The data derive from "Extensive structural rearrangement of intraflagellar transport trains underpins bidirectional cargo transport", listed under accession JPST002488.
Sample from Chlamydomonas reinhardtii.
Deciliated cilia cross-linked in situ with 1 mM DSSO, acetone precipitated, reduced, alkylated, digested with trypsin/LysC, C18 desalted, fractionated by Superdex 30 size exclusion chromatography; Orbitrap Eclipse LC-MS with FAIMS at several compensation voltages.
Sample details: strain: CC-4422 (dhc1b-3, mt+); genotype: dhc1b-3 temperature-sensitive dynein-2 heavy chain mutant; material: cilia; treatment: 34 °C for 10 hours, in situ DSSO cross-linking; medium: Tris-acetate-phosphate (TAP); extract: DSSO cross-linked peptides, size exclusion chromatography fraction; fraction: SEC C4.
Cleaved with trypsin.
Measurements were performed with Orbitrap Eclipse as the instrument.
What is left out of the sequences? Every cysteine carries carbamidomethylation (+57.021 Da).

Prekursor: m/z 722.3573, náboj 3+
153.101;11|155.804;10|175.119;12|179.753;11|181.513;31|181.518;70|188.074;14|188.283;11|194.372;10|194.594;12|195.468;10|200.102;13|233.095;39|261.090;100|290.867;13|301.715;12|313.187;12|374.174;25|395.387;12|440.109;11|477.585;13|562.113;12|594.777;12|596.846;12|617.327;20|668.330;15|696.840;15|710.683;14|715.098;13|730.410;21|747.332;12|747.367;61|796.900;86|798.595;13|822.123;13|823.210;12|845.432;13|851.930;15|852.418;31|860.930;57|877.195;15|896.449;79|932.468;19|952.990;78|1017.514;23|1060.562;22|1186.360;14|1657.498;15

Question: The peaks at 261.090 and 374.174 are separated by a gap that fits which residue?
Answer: The match is leucine or isoleucine (L/I): gap 113.084, residue mass 113.084.

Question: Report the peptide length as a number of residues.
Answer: It has 19 residues.

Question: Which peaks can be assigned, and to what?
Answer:
mz,ion
175.119,y1
617.327,y5
730.410,y6
845.432,y7
932.468,y8
1060.562,y9
696.840,y12++
747.367,y13++
796.900,y14++
860.930,y15++
896.449,y16++
952.990,y17++
1017.514,y18++
261.090,b2
374.174,b3
851.930,y15-H2O++
852.418,y15-NH3++
233.095,a2
200.102,int(AQ)
313.187,int(IAQ)

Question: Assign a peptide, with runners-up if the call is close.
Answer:
  MEIAQVTSNMKSDLEALER (secure)

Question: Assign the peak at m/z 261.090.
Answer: m/z 261.090 = b2; the first 2 residues (ME), charge 1+.

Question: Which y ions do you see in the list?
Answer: y1, y5, y6, y7, y8, y9, y12, y13, y14, y15, y16, y17 and y18.

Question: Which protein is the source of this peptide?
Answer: Intraflagellar transport protein 74 (IFT74, Q6RCE1), residues 148 to 166.